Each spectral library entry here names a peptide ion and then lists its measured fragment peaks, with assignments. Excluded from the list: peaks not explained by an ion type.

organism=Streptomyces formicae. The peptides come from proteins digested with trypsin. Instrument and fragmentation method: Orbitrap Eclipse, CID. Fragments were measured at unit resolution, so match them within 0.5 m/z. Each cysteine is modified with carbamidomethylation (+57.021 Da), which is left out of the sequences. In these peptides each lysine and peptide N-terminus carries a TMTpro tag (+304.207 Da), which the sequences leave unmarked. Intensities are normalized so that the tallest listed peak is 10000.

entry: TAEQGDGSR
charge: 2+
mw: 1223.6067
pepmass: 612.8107
mz: [603.71, 906.45, 319.20, 606.33, 619.37, 734.50, 477.25, 819.32, 1050.51, 406.36, 791.45, 907.39]
intensity: [10000, 7606, 4484, 1422, 657, 572, 516, 515, 499, 427, 312, 269]
label: ["precursor-H2O++", "b6", "y3", "b3", "y6", "b4", "b2", "y8", "b8", "b1", "b5", "b6 M+1"]
Estimated probability: 99%